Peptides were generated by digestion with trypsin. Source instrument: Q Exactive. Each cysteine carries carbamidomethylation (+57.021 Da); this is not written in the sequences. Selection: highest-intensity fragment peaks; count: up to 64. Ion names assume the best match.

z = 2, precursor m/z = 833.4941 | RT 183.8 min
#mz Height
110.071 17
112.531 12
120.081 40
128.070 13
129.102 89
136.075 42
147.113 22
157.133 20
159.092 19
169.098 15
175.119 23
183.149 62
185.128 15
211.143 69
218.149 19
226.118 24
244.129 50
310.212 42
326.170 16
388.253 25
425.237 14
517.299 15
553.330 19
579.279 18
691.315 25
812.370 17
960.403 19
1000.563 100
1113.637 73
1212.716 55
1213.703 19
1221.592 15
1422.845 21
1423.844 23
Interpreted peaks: 147.11 y1+ | 218.15 y2+ | 388.25 y4+ | 517.30 y5+ | 1000.56 y10+ | 1113.64 y11+ | 1212.72 y12+ | 1422.85 y14+ | 244.13 b2+ | 553.33 b5+ | 129.10 y1-H2O+ | 226.12 b2-H2O+ | 310.21 PIV internal | 326.17 DPI internal | 425.24 DPIV internal | 1423.84 y14+ isotope
Candidate: KDPIVLGVDVLEGIAK
Probability: 99%
Modified residues: none; Elemental formula: C76H132N18O23; Precursor error: +1.4 ppm; Intensity explained: 57%; Cleavages seen: 8 of 15; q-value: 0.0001; Observed mass: 1664.974 Da; Order not shown by the fragments: K1-D2, P3-I4, G7-L11, G13-I14